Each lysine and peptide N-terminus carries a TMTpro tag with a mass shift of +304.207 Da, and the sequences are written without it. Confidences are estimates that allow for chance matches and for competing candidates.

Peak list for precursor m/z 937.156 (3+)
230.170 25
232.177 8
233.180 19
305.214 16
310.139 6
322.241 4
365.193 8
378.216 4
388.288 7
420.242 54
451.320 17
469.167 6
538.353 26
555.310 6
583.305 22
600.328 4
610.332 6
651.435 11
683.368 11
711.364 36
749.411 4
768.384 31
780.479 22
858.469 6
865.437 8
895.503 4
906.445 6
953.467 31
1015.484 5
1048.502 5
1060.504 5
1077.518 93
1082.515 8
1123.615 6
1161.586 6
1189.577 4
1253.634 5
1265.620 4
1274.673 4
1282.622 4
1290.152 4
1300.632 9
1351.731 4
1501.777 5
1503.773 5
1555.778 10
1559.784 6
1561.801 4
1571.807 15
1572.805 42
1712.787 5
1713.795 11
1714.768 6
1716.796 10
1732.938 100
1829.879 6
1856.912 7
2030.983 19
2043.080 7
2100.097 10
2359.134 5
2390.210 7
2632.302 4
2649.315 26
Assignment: DYQGPPDPQRVEVEDEISK (very high)
Modifications: only the fixed ones | Intensity explained: 57% | Cleavages seen: 13 of 18 | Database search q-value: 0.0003 | Precursor neutral mass: 2808.446 Da
Fragment annotation:
1732.94: y12
1077.52: b7
420.24: b1
711.36: b3
768.38: b4
538.35: y2
583.31: b2
780.48: y4
451.32: y1
305.21: tag ion
651.44: y3
683.37: a3
865.44: b5
2390.21: y18
555.31: a2
610.33: internal-PQRVE
1123.62: y7
310.14: internal-PPD
1015.48: b15^2+
2359.13: b18
1351.73: y9
895.50: y5

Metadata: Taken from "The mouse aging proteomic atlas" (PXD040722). Organism(s): Mus musculus. Conditions of this sample: strain: C57BL/6J; genotype: wild type; mixed in run: ages 6, 15, 24 and 30 months. Protease used: trypsin. Run on Orbitrap Fusion Lumos.